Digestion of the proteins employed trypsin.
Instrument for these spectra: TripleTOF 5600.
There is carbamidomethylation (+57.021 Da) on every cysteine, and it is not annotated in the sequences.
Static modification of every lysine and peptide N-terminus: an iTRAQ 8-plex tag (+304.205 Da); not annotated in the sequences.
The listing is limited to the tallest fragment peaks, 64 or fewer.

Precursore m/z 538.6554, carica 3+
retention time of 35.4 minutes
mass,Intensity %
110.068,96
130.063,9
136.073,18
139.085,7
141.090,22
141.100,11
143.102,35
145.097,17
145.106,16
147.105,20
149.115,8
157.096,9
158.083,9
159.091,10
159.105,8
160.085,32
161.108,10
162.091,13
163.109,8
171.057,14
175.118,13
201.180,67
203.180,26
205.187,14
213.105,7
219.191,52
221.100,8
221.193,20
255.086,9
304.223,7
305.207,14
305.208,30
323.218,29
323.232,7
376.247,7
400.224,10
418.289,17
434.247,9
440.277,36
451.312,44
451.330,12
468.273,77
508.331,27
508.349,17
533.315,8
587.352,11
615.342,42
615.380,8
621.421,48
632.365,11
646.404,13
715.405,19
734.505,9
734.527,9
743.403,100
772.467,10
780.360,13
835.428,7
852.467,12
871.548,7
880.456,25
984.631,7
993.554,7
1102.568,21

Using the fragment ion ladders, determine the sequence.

In neutral form, the 3+ precursor at m/z 538.6554 has a mass of 1612.944 Da.

y series | from C-terminus | start H2O + H+ (19.018):
y1 451.312: +432.294 = K(+304.21)
y2 508.331: +57.019 = G
y3 621.421: +113.090 = L/I
y4 734.505: +113.084 = L/I
Remainder from the last y ion to MH+: 879.45 = a gap, not read here

Here is the b series, read from the N-terminus and starting from a proton (1.007):
b1 468.273: +467.266 = Y with the terminal +304.21
b2 615.342: +147.069 = F
b3 743.403: +128.061 = Q
b4 880.456: +137.053 = H
b5 993.554: +113.098 = L/I
Taking water and the last b ion from MH+ leaves 602.39 = a gap, not read here

The matching sequence is YFQHLLGK, which has a calculated mass of 1612.955 Da. Telling L from I takes more than these masses.

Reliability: firm, 99%
Fragment assignments: 451.31 (y1), 508.33 (y2), 621.42 (y3), 734.51 (y4), 468.27 (b1), 615.34 (b2), 743.40 (b3), 880.46 (b4), 993.55 (b5), 440.28 (a1), 587.35 (a2), 715.41 (a3), 852.47 (a4), 110.07 (immonium H), 136.07 (immonium Y), 305.21 (whole tag)